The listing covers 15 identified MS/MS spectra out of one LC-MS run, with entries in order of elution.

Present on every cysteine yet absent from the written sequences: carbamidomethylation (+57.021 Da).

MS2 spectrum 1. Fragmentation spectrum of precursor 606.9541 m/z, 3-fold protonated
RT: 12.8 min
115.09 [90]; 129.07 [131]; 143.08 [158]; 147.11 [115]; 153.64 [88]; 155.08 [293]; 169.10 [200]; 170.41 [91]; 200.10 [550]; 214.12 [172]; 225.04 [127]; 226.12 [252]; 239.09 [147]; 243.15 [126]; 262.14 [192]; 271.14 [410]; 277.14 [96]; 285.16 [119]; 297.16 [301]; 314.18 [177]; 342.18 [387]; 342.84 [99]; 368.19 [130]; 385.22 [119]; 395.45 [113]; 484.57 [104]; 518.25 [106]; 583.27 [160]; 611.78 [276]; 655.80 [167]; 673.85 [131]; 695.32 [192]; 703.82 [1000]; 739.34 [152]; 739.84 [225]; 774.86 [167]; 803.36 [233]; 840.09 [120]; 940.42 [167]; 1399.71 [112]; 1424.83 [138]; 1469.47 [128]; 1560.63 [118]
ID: GAAAAAPSGPGAHGGGGGGAQDK
Chance of being right: 99%
Error: -0.0 ppm
Species: Sus scrofa
Peak labels:
703.82 y17++
200.10 b3
271.14 b4
342.18 b5
155.08 GP internal
611.78 y15++
226.12 PGA internal
803.36 y10
739.84 y18++ isotope
169.10 AP internal
695.32 y17-NH3++
262.14 y2
314.18 a5
214.12 AAA internal
774.86 y19++
940.42 y11
583.27 y14++
143.08 AA internal
739.34 y18++
129.07 b2
243.15 a4
285.16 AAAA internal
147.11 y1
518.25 y5
115.09 AA-CO internal

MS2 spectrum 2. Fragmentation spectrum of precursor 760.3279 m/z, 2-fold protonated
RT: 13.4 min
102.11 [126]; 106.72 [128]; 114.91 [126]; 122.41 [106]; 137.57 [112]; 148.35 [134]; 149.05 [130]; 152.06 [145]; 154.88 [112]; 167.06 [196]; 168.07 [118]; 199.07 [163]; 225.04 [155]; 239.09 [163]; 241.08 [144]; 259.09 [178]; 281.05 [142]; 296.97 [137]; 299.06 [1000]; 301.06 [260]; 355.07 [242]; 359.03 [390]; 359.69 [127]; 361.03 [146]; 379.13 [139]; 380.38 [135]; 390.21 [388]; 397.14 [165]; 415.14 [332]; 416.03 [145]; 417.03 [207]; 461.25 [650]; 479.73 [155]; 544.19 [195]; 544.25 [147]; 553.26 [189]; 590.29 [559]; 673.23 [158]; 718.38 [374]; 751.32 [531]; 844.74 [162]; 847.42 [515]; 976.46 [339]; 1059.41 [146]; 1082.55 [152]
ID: [-17.0265]-QSSEEEEKEAGASR
Chance of being right: 99%
Error: -1.4 ppm
Peak labels:
461.25 y5
590.29 y6
751.32 precursor-H2O++
847.42 y8
390.21 y4
718.38 y7
976.46 y9
415.14 b4
544.19 b5
553.26 y10++
259.09 EE internal
397.14 b4-H2O
199.07 b2
673.23 b6
479.73 y9-H2O++
544.25 y10-H2O++
1059.41 b9
241.08 EE-H2O internal
359.69 y7++

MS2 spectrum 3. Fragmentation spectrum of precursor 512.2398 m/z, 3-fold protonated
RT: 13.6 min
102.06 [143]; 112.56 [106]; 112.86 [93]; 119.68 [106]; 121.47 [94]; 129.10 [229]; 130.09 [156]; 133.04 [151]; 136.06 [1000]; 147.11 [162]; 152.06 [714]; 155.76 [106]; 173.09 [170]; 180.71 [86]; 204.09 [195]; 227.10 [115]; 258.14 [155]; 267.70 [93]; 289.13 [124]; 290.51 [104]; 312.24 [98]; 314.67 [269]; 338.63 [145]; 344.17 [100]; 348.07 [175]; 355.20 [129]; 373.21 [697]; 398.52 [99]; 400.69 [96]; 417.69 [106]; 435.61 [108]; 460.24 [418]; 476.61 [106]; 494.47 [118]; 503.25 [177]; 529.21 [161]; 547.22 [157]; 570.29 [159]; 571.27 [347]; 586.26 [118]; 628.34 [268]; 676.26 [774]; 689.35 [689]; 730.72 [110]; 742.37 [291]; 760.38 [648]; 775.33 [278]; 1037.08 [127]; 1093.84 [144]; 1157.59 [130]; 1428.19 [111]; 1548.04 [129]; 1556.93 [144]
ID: CKEEEVATQSPEK
Chance of being right: 99%
Error: -0.3 ppm
Peak labels:
676.26 b5
373.21 y3
689.35 y6
760.38 y7
460.24 y4
571.27 y5-NH3
742.37 y7-H2O
775.33 b6
129.10 y1-H2O
173.09 AT internal
147.11 y1
529.21 b4-H2O
570.29 y5-H2O
547.22 b4
130.09 y1-NH3
258.14 y2-H2O
133.04 a1
338.63 b5++
102.06 Imm-E
355.20 y3-H2O
289.13 b2
227.10 PE internal

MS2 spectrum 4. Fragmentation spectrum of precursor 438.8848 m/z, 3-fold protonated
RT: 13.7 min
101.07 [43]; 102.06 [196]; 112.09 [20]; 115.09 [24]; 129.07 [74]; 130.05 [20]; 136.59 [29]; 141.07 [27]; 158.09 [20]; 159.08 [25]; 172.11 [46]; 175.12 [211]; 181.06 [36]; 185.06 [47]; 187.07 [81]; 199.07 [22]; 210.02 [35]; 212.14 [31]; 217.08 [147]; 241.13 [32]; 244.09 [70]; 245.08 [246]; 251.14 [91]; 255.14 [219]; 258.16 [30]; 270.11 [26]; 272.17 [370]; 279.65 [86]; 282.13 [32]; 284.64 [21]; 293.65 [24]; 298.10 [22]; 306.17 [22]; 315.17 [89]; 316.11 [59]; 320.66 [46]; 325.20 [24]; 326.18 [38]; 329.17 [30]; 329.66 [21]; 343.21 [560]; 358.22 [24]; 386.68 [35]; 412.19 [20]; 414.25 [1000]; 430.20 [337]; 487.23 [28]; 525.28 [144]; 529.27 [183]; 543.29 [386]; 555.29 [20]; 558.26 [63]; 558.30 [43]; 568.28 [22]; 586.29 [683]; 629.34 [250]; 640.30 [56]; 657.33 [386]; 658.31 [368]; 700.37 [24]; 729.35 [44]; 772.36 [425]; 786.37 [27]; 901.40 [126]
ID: TRGDVGADEAAPR
Chance of being right: 99%
Error: +0.1 ppm
Species: Sus scrofa
Peak labels:
414.25 y4
586.29 b6
343.21 y3
772.36 b8
657.33 b7
543.29 y5
272.17 y2
658.31 y6
430.20 b4
629.34 a7
245.08 DE internal
255.14 y2-NH3
175.12 y1
102.06 Imm-E
529.27 b5
217.08 DE-CO internal
525.28 y5-H2O
901.40 b9
187.07 AD internal
129.07 GA internal
244.09 GAD internal
316.11 ADE internal
640.30 b7-NH3
320.66 b7-NH3++
172.11 y3++
729.35 y7
101.07 GA-CO internal
558.30 a6
326.18 y3-NH3
386.68 b8++
241.13 b2-NH3
258.16 b2
329.17 b7++
136.59 y2++
786.37 y8
159.08 AD-CO internal
293.65 b6++
325.20 y3-H2O
298.10 ADE-H2O internal
568.28 b6-H2O
284.64 b6-H2O++
329.66 y6++
112.09 Imm-R-NH3
412.19 b4-H2O
158.09 b3++

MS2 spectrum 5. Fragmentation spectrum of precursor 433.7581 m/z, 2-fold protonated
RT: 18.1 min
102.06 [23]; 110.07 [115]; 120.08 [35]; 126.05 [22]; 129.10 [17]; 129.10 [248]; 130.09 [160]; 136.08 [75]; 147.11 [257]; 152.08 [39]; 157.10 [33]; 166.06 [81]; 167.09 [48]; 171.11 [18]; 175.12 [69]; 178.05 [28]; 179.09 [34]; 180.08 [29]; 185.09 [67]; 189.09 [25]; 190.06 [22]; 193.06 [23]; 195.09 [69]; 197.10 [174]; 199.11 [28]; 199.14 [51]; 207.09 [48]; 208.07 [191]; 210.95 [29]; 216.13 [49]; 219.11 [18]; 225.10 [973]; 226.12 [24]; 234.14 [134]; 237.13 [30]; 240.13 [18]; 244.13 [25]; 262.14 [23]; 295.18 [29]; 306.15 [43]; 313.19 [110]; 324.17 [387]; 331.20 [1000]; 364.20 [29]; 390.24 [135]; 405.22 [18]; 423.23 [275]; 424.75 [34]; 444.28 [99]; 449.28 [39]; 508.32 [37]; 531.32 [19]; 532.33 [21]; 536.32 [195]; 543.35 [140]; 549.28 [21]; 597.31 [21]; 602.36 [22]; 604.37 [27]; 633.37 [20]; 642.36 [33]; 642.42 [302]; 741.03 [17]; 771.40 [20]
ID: SHVVIPSK
Chance of being right: 99%
Error: -0.6 ppm
Peak labels:
331.20 y3
225.10 b2
324.17 b3
642.42 y6
423.23 b4
147.11 y1
129.10 y1-H2O
536.32 b5
197.10 a2
130.09 y1-NH3
543.35 y5
390.24 y7++
234.14 y2
110.07 Imm-H
313.19 y3-H2O
444.28 y4
185.09 PS internal
199.14 VV internal
216.13 y2-H2O
207.09 b2-H2O
306.15 b3-H2O
449.28 HVVI internal
508.32 a5
424.75 precursor-H2O++
157.10 PS-CO internal
237.13 HV internal
633.37 b6
405.22 b4-H2O

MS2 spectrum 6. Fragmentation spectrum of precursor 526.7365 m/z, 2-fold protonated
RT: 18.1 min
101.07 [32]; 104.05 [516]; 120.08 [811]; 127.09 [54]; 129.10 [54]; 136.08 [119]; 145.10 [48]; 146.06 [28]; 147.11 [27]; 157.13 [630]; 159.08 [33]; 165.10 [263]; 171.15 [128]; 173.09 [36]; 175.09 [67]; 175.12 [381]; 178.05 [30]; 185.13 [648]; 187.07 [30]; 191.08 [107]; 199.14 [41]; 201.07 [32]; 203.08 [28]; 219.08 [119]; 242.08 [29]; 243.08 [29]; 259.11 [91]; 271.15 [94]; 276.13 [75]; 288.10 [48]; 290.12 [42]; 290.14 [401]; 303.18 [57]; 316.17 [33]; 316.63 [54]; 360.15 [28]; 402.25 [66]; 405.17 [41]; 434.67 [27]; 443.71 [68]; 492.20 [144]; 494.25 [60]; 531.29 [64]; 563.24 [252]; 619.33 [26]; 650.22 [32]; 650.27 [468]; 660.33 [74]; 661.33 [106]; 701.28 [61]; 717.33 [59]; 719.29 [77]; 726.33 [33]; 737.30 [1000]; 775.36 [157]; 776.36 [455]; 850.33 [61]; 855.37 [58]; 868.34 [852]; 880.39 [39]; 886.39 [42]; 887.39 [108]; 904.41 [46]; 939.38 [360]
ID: LAMSSASDDR
Chance of being right: 99%
Error: -1.9 ppm
Peak labels:
737.30 y7
868.34 y8
185.13 b2
157.13 a2
104.05 Imm-M
650.27 y6
290.14 y2
175.12 y1
939.38 y9
563.24 y5
492.20 y4
219.08 MS internal
191.08 MS-CO internal
719.29 y7-H2O
175.09 AM-CO internal
850.33 y8-H2O
316.63 y6-H2O++
290.12 AMS internal
405.17 y3
316.17 b3
159.08 SA internal
201.07 MS-H2O internal
360.15 y7-H2O++
203.08 AM internal
434.67 y8++

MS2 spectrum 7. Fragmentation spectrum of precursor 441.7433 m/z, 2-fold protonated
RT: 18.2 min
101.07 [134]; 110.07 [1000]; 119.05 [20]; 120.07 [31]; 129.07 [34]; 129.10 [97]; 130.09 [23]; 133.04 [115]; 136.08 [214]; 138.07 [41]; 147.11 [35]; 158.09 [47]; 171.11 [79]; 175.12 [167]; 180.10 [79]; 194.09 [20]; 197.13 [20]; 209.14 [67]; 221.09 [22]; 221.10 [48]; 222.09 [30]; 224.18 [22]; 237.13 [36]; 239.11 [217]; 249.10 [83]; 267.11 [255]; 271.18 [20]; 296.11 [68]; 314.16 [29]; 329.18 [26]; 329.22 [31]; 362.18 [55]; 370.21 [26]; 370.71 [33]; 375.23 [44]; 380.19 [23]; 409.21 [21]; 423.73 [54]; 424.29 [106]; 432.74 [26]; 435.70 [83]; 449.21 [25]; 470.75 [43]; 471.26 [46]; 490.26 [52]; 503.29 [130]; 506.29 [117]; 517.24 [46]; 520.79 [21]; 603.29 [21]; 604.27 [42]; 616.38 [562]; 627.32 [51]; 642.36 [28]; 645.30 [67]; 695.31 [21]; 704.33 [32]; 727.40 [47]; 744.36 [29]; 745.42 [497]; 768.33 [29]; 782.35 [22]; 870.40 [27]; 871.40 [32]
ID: HELSQLR
Chance of being right: 95%
Error: +0.2 ppm
Peak labels:
110.07 Imm-H
616.38 y5
745.42 y6
267.11 b2
239.11 a2
175.12 y1
101.07 Imm-Q
503.29 y4
249.10 b2-H2O
362.18 b3-H2O
158.09 y1-NH3
727.40 y6-H2O
432.74 precursor-H2O++
329.18 LSQ internal
449.21 b4-H2O
380.19 b3
271.18 y2-NH3

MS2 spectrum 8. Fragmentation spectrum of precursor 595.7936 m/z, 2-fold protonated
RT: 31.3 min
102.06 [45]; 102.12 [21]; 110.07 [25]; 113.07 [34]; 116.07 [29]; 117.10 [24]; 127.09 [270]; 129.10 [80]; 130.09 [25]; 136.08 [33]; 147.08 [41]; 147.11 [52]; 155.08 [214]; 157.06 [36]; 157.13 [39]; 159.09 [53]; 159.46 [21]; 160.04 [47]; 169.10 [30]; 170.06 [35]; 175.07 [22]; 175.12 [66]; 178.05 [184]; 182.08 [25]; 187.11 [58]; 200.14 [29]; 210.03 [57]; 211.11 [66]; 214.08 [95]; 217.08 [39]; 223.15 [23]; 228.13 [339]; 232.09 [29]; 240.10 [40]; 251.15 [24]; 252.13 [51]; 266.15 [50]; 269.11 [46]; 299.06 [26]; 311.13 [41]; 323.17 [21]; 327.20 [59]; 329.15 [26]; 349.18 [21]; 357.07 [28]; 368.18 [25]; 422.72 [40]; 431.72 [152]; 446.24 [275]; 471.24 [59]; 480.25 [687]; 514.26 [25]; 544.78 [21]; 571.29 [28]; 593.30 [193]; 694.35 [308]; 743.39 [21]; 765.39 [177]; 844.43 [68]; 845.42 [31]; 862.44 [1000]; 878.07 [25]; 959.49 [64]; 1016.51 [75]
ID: SSGPPATFPSSR
Chance of being right: 99%
Error: -0.1 ppm
Peak labels:
862.44 y8
480.25 y9++
694.35 y6
446.24 y4
127.09 GP-CO internal
155.08 GP internal
593.30 y5
765.39 y7
431.72 y8++
214.08 b3-H2O
1016.51 y10
844.43 y8-H2O
175.12 y1
959.49 y9
471.24 y9-H2O++
252.13 GPP internal
266.15 PPA internal
311.13 b4-H2O
147.08 a2
422.72 y8-H2O++
157.06 b2-H2O
845.42 y8-NH3
169.10 PA internal
232.09 b3
329.15 b4
514.26 PPATF internal
175.07 b2
349.18 y3
323.17 GPPA internal

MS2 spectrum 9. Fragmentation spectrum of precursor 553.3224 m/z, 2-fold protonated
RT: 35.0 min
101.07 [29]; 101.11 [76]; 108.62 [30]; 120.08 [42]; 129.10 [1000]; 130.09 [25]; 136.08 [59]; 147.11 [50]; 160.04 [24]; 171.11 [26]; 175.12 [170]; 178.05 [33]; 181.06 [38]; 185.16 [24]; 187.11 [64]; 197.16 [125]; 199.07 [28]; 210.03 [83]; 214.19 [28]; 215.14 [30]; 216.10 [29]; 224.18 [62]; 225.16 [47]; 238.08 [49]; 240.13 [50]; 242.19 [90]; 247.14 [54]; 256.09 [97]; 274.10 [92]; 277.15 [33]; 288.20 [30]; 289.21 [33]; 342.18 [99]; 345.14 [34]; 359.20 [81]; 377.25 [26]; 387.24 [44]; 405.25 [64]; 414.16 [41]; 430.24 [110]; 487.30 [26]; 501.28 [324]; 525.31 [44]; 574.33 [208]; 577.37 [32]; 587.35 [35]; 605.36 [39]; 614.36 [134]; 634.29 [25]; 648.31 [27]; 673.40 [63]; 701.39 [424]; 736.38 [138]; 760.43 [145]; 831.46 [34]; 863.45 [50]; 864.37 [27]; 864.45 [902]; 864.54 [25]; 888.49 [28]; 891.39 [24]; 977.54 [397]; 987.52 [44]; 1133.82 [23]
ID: KLYSIAAPSR
Chance of being right: 99%
Error: +1.0 ppm
Species: Sus scrofa
Peak labels:
864.45 y8
701.39 y7
977.54 y9
501.28 y5
175.12 y1
614.36 y6
430.24 y4
342.18 y3-NH3
242.19 b2
359.20 y3
101.11 a1
405.25 b3
224.18 b2-H2O
136.08 Imm-Y
240.13 AAP internal
225.16 b2-NH3
387.24 b3-H2O
605.36 b5
587.35 b5-H2O
277.15 LY internal
577.37 a5
214.19 a2
377.25 a3

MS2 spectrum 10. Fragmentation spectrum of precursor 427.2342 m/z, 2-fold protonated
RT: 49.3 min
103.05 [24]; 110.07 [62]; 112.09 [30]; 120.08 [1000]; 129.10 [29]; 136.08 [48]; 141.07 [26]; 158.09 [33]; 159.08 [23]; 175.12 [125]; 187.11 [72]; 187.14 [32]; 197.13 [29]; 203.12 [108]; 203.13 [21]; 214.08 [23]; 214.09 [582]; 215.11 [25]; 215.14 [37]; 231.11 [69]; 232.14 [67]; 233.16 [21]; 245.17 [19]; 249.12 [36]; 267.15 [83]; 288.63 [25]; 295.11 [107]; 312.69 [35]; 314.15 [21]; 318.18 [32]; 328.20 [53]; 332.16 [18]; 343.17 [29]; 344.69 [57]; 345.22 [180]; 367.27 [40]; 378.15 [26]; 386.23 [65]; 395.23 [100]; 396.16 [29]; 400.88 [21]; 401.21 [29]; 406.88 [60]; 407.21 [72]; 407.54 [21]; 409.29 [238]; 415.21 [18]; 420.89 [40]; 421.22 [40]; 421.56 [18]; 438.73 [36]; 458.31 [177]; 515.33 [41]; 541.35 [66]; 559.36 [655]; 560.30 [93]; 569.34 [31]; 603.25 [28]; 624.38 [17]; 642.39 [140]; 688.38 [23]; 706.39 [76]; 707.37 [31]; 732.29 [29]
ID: FM[+15.9949]TILGR
Chance of being right: 99%
Error: +1.3 ppm
Peak labels:
120.08 Imm-F
559.36 y5
345.22 y3
458.31 y4
642.39 y6-CH4SO
175.12 y1
295.11 b2
395.23 precursor-CH4SO++
706.39 y6
231.11 b2-CH4SO
232.14 y2
541.35 y5-H2O
344.69 y6-H2O++
328.20 y3-NH3
215.14 TI internal
158.09 y1-NH3
187.14 TI-CO internal
112.09 Imm-R-NH3
396.16 b3
197.13 TI-H2O internal
378.15 b3-H2O
215.11 y2-NH3
688.38 y6-H2O
332.16 b3-CH4SO

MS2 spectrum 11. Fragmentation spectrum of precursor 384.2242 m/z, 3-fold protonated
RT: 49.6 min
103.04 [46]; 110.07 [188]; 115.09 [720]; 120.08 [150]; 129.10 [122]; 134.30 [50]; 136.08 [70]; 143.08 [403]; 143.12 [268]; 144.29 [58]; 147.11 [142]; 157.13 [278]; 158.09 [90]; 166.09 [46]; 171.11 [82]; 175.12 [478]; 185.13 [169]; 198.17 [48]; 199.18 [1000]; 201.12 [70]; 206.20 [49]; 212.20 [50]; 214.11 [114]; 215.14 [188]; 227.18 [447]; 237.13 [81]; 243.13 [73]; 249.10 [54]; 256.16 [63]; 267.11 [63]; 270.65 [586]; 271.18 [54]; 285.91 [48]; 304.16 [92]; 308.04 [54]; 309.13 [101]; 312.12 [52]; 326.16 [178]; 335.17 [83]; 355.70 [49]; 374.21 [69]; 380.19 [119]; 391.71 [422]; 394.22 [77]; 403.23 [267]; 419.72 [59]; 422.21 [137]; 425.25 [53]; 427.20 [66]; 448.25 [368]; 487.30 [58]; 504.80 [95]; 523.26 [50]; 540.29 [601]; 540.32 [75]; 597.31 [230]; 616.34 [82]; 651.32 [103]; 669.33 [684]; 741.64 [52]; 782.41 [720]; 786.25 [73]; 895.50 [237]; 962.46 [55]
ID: AALLLEHVER
Chance of being right: 99%
Error: +0.1 ppm
Peak labels:
199.18 LL-CO internal
115.09 a2
782.41 y6
669.33 y5
540.29 y4
270.65 y4++
175.12 y1
227.18 LL internal
391.71 y6++
143.08 b2
448.25 y7++
157.13 AL-CO internal
403.23 y3
895.50 y7
110.07 Imm-H
215.14 LE-CO internal
326.16 y5-H2O++
185.13 AL internal
380.19 LEH internal
651.32 y5-H2O
504.80 y8++
304.16 y2
158.09 y1-NH3
335.17 y5++
237.13 HV internal
243.13 LE internal
267.11 EH internal
256.16 b3
249.10 EH-H2O internal
523.26 y4-NH3

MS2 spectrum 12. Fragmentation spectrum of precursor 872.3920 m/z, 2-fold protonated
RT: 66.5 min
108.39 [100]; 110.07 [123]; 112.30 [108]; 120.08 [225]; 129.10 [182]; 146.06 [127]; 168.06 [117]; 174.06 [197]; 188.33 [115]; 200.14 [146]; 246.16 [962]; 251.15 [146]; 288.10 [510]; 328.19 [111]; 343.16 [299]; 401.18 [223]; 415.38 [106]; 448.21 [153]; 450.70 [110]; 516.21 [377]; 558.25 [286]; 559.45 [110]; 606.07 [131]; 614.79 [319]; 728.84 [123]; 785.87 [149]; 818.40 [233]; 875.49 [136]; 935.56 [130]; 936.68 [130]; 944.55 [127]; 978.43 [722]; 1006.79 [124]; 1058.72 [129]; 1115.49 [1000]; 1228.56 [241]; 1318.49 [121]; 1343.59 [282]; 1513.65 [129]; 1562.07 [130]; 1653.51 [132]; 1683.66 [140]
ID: [+42.0106]-MNLDIHCEQLSDAR
Chance of being right: 99%
Error: -1.2 ppm
Peak labels:
1115.49 y9
246.16 y2
978.43 y8
288.10 b2
516.21 b4
614.79 y10++
343.16 NLD internal
558.25 y9++
1343.59 y11
1228.56 y10
818.40 y7
401.18 b3
174.06 b1
448.21 y4
785.87 y13++
251.15 IH internal
146.06 a1
110.07 Imm-H
728.84 y12++

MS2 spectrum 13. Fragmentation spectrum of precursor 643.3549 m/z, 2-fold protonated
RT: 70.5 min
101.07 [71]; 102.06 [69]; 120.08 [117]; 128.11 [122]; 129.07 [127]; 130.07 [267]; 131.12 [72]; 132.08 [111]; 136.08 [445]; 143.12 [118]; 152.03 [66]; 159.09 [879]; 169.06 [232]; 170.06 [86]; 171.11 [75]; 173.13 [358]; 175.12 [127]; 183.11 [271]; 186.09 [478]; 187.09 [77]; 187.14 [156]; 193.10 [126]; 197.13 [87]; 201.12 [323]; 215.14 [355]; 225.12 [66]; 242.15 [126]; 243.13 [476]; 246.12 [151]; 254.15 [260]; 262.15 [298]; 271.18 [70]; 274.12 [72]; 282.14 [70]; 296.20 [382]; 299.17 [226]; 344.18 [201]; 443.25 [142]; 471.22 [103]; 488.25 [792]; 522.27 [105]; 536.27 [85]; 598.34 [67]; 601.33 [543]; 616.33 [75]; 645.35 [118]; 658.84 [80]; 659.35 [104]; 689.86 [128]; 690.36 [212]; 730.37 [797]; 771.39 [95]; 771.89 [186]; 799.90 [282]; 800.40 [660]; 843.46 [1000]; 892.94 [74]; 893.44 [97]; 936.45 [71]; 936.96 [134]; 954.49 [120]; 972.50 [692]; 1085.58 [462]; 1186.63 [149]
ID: VTLELELPESR
Chance of being right: 99%
Error: +2.1 ppm
Peak labels:
843.46 y7
730.37 y6
488.25 y4
972.50 y8
601.33 y5
243.13 LE internal
1085.58 y9
296.20 b3-H2O
173.13 a2
215.14 TL internal
201.12 b2
262.15 y2
183.11 b2-H2O
344.18 TLE internal
187.14 TL-CO internal
1186.63 y10
443.25 b4
175.12 y1
954.49 y8-H2O
471.22 y4-NH3
197.13 TL-H2O internal
102.06 Imm-E
225.12 LE-H2O internal

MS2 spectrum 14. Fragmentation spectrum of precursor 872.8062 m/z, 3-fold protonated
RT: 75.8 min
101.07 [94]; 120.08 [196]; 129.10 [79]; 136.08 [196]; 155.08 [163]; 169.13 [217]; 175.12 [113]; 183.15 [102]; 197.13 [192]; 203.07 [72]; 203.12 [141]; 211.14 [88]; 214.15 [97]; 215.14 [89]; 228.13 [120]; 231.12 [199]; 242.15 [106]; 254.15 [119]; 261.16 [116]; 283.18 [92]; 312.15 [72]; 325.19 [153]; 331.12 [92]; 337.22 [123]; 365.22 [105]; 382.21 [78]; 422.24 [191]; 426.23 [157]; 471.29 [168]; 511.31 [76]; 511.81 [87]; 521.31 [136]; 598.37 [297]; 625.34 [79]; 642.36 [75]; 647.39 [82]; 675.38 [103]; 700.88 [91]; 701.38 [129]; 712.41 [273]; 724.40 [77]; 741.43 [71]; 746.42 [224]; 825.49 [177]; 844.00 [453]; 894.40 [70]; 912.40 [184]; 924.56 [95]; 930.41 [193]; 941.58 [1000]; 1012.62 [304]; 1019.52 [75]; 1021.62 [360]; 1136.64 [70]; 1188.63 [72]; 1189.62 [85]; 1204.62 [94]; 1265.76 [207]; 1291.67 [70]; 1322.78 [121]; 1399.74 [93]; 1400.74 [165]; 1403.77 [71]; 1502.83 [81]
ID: SDQSSPATGVPGPLGPGVAPPLLFLNK
Chance of being right: 90%
Error: +0.3 ppm
Species: Sus scrofa
Peak labels:
941.58 y8
844.00 y17++
1012.62 y9
1265.76 y12
120.08 Imm-F
930.41 b10
422.24 PGPLG internal
912.40 b10-H2O
471.29 y8++
426.23 PATGV internal
325.19 GPLG internal
521.31 y4
1322.78 y13
228.13 GVA internal
254.15 GVP internal
261.16 y2
365.22 PGPL internal
924.56 y8-NH3
101.07 Imm-Q
331.12 b3
129.10 y1-H2O
203.07 b2

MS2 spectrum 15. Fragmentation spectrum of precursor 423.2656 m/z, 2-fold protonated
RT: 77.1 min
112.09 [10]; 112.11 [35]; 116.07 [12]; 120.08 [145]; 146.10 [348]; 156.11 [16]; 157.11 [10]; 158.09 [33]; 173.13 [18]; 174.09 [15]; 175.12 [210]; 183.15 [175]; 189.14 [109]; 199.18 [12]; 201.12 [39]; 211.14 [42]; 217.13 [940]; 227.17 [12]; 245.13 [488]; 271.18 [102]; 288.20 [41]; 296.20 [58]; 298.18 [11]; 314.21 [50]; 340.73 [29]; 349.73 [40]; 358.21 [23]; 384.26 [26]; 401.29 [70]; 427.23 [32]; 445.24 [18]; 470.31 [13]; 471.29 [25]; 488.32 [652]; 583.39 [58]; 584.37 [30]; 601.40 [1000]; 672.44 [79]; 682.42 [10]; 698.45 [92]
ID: FPLLLSR
Chance of being right: 99%
Error: -0.5 ppm
Species: Sus scrofa
Peak labels:
601.40 y5
217.13 a2
488.32 y4
245.13 b2
175.12 y1
183.15 PL-CO internal
120.08 Imm-F
698.45 y6
296.20 LLS-H2O internal
583.39 y5-H2O
314.21 LLS internal
211.14 PL internal
349.73 y6++
201.12 LS internal
158.09 y1-NH3
584.37 b5
340.73 y6-H2O++
471.29 b4
358.21 b3
173.13 LS-CO internal
470.31 y4-H2O
227.17 LL internal
199.18 LL-CO internal
157.11 y1-H2O
112.09 Imm-R-NH3

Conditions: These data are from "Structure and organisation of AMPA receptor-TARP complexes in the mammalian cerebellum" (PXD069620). Material from Sus scrofa domesticus was analysed. Peptides were generated by digestion with trypsin. Note that the data were acquired on Q Exactive Plus with HCD fragmentation.